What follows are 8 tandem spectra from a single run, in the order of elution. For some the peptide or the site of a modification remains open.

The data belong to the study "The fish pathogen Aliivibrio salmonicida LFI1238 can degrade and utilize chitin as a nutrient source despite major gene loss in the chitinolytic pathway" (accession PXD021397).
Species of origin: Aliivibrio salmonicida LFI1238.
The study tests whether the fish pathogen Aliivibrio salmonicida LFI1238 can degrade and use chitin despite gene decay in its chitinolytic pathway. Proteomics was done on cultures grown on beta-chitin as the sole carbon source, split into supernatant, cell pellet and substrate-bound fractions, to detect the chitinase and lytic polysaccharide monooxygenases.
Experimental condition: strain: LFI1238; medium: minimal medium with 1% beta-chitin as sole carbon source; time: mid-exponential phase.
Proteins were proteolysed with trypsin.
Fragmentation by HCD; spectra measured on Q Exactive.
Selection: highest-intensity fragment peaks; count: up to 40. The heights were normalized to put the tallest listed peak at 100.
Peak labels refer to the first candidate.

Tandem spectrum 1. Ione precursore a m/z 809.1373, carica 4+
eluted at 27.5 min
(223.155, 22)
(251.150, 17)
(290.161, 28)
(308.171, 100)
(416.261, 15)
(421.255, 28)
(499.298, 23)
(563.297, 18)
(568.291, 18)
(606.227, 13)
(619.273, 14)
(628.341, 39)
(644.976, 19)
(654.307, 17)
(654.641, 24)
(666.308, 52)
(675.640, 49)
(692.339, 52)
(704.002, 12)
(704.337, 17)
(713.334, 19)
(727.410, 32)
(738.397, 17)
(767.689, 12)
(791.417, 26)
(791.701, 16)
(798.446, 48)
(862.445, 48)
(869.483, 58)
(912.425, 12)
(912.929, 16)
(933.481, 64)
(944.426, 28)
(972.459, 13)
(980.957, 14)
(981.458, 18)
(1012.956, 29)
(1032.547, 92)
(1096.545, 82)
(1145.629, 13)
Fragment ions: 308.171 [b3], 1032.547 [y10-CH4SO], 1096.545 [y10], 933.481 [y9], 869.483 [y9-CH4SO], 692.339 [y6], 675.640 [b19 3+], 862.445 [y8], 798.446 [y8-CH4SO], 628.341 [y6-CH4SO], 727.410 [y7-CH4SO], 1012.956 [b19 2+], 290.161 [b3-H2O], 421.255 [b4], 944.426 [b18 2+], 499.298 [y5-CH4SO], 223.155 [HI-CO internal], 713.334 [b20 3+], 563.297 [y5], 251.150 [HI internal], 416.261 [y4], 1145.629 [y11-CH4SO], 972.459 [b9], 767.689 [b21 3+]
Candidate peptides:
1. AVHIMGLM[+31.9898]SPGGVHSHEDHIYAAVEM[+15.9949]AAVR (prob. 0.25)
2. AVHIM[+31.9898]GLMSPGGVHSHEDHIYAAVEM[+15.9949]AAVR (prob. 0.10)

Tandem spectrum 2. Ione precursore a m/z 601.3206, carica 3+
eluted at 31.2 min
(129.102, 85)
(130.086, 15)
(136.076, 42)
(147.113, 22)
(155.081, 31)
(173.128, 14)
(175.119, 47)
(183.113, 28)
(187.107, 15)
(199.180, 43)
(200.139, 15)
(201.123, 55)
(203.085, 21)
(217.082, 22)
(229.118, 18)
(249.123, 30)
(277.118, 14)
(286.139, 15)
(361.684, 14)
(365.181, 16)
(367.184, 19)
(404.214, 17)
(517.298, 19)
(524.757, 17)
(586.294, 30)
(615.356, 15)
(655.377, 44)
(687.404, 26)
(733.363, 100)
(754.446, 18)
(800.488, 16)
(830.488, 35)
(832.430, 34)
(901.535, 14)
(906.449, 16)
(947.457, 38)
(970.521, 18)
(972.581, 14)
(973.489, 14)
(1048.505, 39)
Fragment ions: 733.363 [y6], 201.123 [VT internal], 175.119 [y1], 655.377 [b7], 1048.505 [y9], 947.457 [y8], 832.430 [y7], 586.294 [y5], 183.113 [b2-NH3], 217.082 [TD internal], 367.184 [y6 2+], 754.446 [b8], 970.521 [b10], 524.757 [y9 2+], 286.139 [ADV internal], 200.139 [b2], 173.128 [VT-CO internal]
Candidate peptides:
1. KADVLAGVTDVFN[-17.0265]GKER (prob. 0.70)

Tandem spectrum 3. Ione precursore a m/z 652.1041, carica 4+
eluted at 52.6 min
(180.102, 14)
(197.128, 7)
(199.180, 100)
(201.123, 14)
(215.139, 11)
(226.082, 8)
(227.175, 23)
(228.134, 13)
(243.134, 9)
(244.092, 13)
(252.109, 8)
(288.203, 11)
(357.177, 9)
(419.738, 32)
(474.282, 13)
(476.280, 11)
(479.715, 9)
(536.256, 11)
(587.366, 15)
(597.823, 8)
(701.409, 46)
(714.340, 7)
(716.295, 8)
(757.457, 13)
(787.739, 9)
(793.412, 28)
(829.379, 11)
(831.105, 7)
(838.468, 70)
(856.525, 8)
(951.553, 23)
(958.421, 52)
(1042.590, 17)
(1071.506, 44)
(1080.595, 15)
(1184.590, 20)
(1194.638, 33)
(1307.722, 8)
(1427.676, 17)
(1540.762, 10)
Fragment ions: 199.180 [a2], 838.468 [y6], 701.409 [y5], 1194.638 [y9], 419.738 [y6 2+], 793.412 [y19 3+], 951.553 [y7], 227.175 [b2], 1184.590 [b10], 587.366 [y4], 1080.595 [y8], 201.123 [IS internal], 474.282 [y3], 228.134 [IN internal], 244.092 [NE internal], 215.139 [EI-CO internal], 288.203 [y2], 476.280 [y7 2+], 357.177 [INE internal], 243.134 [EI internal], 1307.722 [y10], 226.082 [NE-H2O internal], 597.823 [y9 2+], 252.109 [HN internal], 831.105 [y20 3+]
Candidate peptides:
1. IISDNNREIEIINEIHNLWLR as its M+1 isotope (prob. 0.85)
2. IISDNNREEIIINEIHNLWLR as its M+1 isotope (prob. 0.10)
PTMs: none; Explained intensity: 70%; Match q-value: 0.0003; Stretches of unproven order: S3-E10, L20-R21

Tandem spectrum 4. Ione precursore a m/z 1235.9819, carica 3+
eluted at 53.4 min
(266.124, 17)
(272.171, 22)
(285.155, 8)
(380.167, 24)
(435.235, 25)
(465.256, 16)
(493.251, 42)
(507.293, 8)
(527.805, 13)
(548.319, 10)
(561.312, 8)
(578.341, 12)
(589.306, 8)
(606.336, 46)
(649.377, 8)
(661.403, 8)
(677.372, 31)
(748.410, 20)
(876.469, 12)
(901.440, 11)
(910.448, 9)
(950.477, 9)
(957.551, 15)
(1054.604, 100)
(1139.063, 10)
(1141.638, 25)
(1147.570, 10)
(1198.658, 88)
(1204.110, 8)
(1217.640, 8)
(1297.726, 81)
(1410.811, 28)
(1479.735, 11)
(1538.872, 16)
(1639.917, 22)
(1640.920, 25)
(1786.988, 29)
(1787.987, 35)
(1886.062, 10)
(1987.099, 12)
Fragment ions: 1054.604 [y9], 1198.658 [y11], 1297.726 [y12], 606.336 [b6], 493.251 [b5], 1787.987 [y16 isotope], 677.372 [b7], 1786.988 [y16], 1410.811 [y13], 1141.638 [y10], 435.235 [y3], 1640.920 [y15 isotope], 380.167 [b4], 272.171 [y2], 1639.917 [y15], 748.410 [b8], 266.124 [b3], 465.256 [a5], 1538.872 [y14], 957.551 [y8], 527.805 [y9 2+], 876.469 [b9], 1987.099 [y18], 578.341 [a6], 1479.735 [b14], 901.440 [b17-NH3 2+], 1147.570 [b21 2+], 1886.062 [y17], 1139.063 [b21-NH3 2+], 548.319 [y4], 950.477 [b18-H2O 2+], 1217.640 [b12], 507.293 [PPQAL internal], 661.403 [y5], 285.155 [GNL internal], 1204.110 [b22 2+], 589.306 [b6-NH3], 649.377 [a7]
Candidate peptides:
1. AHGNLLAAQNNLFDTHTVFTQIVGSPPQALIYPR as its M+2 isotope (prob. 0.99)
PTMs: none; Explained intensity: 98%; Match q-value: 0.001; Stretches of unproven order: A1-G3, N10-L12, F13-D14, T15-H16, P27-A29, P33-R34

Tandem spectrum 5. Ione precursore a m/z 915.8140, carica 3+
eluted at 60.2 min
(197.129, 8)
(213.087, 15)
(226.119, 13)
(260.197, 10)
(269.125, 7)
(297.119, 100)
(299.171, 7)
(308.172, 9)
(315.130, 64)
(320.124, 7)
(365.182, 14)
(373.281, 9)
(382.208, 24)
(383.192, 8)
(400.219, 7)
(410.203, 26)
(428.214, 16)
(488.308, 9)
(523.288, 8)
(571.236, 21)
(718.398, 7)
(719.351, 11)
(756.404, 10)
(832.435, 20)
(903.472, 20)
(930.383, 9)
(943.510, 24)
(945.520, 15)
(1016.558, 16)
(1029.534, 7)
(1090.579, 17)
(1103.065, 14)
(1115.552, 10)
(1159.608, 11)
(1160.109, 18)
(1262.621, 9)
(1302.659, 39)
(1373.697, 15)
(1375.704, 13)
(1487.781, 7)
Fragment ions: 297.119 [b3-H2O], 315.130 [b3], 1302.659 [y11], 410.203 [b4-H2O], 943.510 [y8], 571.236 [PQTED internal], 1160.109 [y19 2+ isotope], 1090.579 [y9], 428.214 [b4], 1373.697 [y12], 213.087 [PD internal], 1103.065 [y18 2+], 226.119 [PQ internal], 1159.608 [y19 2+], 260.197 [y2], 308.172 [LH[+57.0215] internal], 373.281 [y3], 488.308 [y4], 523.288 [b5-H2O], 1029.534 [y17 2+], 400.219 [a4], 718.398 [y6], 299.171 [GQI internal]
Candidate peptides:
1. EGQILFTYLH[+57.0215]LAPDFPQTEDLIK (prob. 0.70)

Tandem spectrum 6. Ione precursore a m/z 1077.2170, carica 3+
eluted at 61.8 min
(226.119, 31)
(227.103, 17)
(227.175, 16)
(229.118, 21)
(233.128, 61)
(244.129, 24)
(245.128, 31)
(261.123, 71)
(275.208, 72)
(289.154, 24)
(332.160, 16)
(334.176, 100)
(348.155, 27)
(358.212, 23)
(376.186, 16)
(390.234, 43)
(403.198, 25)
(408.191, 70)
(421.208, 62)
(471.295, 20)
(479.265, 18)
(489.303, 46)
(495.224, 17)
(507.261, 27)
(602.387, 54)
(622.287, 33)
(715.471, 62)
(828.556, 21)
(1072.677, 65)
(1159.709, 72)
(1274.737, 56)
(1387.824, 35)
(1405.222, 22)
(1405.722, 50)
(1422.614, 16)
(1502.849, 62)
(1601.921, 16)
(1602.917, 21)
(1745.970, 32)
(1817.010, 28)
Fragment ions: 334.176 [b3], 275.208 [y2], 1159.709 [y10], 261.123 [PY internal], 408.191 [PYF internal], 1072.677 [y9], 421.208 [b4], 715.471 [y6], 1502.849 [y13], 233.128 [PY-CO internal], 1274.737 [y11], 602.387 [y5], 1405.722 [y25 2+ isotope], 489.303 [y4], 390.234 [y3], 1387.824 [y12], 1745.970 [y16], 245.128 [PF internal], 1817.010 [y17], 507.261 [PYFV internal], 348.155 [SPY internal], 403.198 [b4-H2O], 244.129 [DK internal], 358.212 [PFI internal], 1405.222 [y25 2+], 229.118 [DL internal], 1602.917 [y14 isotope], 828.556 [y7], 471.295 [y4-H2O], 495.224 [SPYF internal], 1601.921 [y14], 227.175 [IL internal], 332.160 [SPF internal]
Candidate peptides:
1. GYLSPYFVNN[+0.9840]QEAGSVDLDSPFILLVDKK (prob. 0.40)
2. GYLSPYFVN[+0.9840]NQEAGSVDLDSPFILLVDKK (prob. 0.35)
3. GYLSPYFVNNQ[+0.9840]EAGSVDLDSPFILLVDKK (prob. 0.15)

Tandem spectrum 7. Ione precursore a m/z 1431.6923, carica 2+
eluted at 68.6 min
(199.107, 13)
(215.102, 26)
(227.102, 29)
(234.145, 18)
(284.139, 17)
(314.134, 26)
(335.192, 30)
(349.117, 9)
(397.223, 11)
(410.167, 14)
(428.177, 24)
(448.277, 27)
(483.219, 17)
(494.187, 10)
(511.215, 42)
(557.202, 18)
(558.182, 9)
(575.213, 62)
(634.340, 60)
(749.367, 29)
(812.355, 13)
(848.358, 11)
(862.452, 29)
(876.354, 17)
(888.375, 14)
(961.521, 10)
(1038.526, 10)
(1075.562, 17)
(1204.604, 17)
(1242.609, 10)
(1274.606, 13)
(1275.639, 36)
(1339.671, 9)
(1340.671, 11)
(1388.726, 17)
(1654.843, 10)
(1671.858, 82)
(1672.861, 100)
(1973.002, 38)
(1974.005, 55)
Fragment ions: 1672.861 [y15 isotope], 1671.858 [y15], 575.213 [PESNM[+15.9949] internal], 634.340 [y6], 1974.005 [y18 isotope], 1973.002 [y18], 1275.639 [y12], 335.192 [y3], 749.367 [y7], 227.102 [PE internal], 862.452 [y8], 448.277 [y4], 314.134 [PES internal], 215.102 [b2], 428.177 [PESN internal], 234.145 [y2], 284.139 [PW internal], 1388.726 [y13], 1204.604 [y11], 1075.562 [y10], 888.375 [b8], 199.107 [PE-CO internal], 397.223 [PWL internal], 961.521 [y9], 1654.843 [y15-NH3], 349.117 [SNM[+15.9949] internal]
Candidate peptides:
1. DVVPESNM[+15.9949]PGFPWLAENVLDGELTSK as its M+2 isotope (prob. 0.98)
PTMs: oxidation on M8; Explained intensity: 80%; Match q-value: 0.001; Stretches of unproven order: D1-V2, V3-M8, P9-F11, P12-W13, G21-E22, S25-K26

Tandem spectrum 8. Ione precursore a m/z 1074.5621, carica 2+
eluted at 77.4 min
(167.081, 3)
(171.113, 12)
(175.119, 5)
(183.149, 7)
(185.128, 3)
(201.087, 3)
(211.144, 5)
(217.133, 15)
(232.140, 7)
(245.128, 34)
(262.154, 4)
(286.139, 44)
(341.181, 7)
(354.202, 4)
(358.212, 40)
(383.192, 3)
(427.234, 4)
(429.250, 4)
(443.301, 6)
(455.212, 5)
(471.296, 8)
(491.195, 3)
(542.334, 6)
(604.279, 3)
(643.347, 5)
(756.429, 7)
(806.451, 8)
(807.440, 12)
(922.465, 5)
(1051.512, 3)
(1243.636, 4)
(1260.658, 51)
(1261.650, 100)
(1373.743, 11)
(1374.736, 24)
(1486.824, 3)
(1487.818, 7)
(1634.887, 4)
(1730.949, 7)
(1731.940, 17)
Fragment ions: 1261.650 [y11], 286.139 [b3], 358.212 [PFL internal], 245.128 [PF internal], 1374.736 [y12], 1731.940 [y15], 217.133 [PF-CO internal], 171.113 [b2], 807.440 [y7], 471.296 [PFLL internal], 1487.818 [y13], 232.140 [y2], 183.149 [LP-CO internal], 175.119 [y1], 922.465 [y8], 211.144 [LP internal], 1243.636 [y11-H2O], 1634.887 [y14], 491.195 [DMPF internal], 1051.512 [y9]
Candidate peptides:
1. AVDMPFLLPIEDVFSIQ[+0.9840]GR (prob. 0.90)
PTMs: deamidation on Q17; Explained intensity: 71%; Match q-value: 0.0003; Stretches of unproven order: A1-V2, P9-I10, V13-Q17